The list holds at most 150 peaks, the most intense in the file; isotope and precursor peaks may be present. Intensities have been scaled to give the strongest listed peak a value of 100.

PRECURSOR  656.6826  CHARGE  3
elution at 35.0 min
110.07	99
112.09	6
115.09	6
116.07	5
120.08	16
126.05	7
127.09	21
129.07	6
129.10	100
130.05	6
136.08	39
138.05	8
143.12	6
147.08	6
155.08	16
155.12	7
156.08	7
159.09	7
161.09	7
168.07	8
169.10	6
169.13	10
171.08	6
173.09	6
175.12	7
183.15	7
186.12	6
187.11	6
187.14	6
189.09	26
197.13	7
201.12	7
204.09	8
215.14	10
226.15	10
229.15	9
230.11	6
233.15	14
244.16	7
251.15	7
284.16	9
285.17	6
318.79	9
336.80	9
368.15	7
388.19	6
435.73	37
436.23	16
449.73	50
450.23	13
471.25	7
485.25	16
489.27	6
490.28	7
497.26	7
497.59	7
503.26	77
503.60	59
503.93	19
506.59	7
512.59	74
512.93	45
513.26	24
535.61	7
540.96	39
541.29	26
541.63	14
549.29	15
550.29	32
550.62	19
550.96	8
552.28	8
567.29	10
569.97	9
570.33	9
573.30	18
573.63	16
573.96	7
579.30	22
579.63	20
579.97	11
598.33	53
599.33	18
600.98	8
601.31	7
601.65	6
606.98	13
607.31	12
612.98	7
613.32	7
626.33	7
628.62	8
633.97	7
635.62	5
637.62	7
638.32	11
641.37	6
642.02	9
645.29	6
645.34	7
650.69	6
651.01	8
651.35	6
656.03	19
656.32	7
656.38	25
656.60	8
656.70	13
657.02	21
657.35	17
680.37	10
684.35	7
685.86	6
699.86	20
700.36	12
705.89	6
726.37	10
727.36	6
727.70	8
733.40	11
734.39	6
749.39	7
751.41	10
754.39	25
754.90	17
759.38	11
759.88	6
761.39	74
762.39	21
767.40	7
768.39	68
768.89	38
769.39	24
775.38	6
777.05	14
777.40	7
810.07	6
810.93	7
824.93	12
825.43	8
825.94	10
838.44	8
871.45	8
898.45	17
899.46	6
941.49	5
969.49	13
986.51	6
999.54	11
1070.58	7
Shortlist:
* GARLAEYHAKATEHLSTL 0.99
Modifications: none; Elemental formula: C86H138N26O27; Error: +1.8 ppm; Bonds covered: 10 of 17; Protein: Apolipoprotein A-I (APOA1, P02647); Protein positions: 210-227; Taxon: Homo sapiens; Measured neutral mass: 1967.026 Da; Order not shown by the fragments: G1-A2, R3-E6, A11-E13, T17-L18
Peak assignments:
110.07 → imm H
112.09 → imm R-NH3
129.07 → b2
136.08 → imm Y
215.14 → y2-H2O
233.15 → y2
368.15 → int. TEH
449.73 → b8++
450.23 → b8++ isotope
485.25 → b9++
549.29 → b10++
598.33 → b6
599.33 → b6 isotope
626.33 → b12-H2O++
685.86 → y12++
699.86 → b13++
700.36 → b13++ isotope
733.40 → a7
759.38 → b14-H2O++
759.88 → b14-H2O++ isotope
761.39 → b7
762.39 → b7 isotope
768.39 → b14++
768.89 → b14++ isotope
769.39 → b14++ 2nd isotope
824.93 → b15++
825.43 → b15++ isotope
825.94 → b15++ 2nd isotope
871.45 → y8
898.45 → b8
899.46 → b8 isotope
941.49 → a9
969.49 → b9
999.54 → y9
1070.58 → y10

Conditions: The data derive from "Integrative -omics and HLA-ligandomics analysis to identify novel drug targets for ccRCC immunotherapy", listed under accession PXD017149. This one is from Homo sapiens. Recorded for this sample: material: tumor tissue; clinical group: clear cell renal cell carcinoma; extract: HLA class II peptides (Tü39 and L243 immunoprecipitation). A protease was not used on the sample before the peptides were measured. Instrument: LTQ Orbitrap (fragmentation by HCD).